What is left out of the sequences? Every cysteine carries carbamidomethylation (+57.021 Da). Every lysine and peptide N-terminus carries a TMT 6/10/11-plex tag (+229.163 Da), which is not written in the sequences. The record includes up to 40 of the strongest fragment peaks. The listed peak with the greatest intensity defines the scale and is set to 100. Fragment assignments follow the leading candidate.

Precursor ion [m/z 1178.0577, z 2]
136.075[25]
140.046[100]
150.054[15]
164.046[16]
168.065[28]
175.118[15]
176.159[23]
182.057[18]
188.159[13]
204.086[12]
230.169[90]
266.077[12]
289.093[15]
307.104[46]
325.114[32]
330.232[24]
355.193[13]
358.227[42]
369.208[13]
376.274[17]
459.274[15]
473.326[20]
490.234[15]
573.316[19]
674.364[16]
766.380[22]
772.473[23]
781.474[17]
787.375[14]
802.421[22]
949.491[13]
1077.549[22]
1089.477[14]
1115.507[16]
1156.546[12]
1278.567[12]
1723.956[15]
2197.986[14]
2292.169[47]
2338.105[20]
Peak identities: whole tag at 230.169, b1 at 358.227, immonium Y at 136.075, a1 at 330.232, b5 at 802.421, b7 at 1077.549, y7 at 766.380, b3 at 573.316, b4 at 674.364, y10 at 1115.507, b2 at 459.274, y1 at 175.118, y5 at 490.234, b6 at 949.491, y11 at 1278.567
Candidates, best first:
#1 QTNTQFQYGYEYLGNSGR [firm, 99%]
Formula: C101[13C]4H152N27[15N]O34
Precursor error: -5.2 ppm
Explained intensity: 39%
Bonds covered: 11 of 17
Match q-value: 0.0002
Protein: Dynein axonemal heavy chain 2 (NEMVEDRAFT_v1g173194, A7SQG6)
Observed mass: 2354.101 Da
Order taken from the database: G9-E11, Y12-L13, G14-G17

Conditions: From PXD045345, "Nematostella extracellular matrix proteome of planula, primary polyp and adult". Species of origin: Nematostella vectensis. The sample: material: decellularized mesoglea (extracellular matrix). The protease used was trypsin. Source instrument: Q Exactive.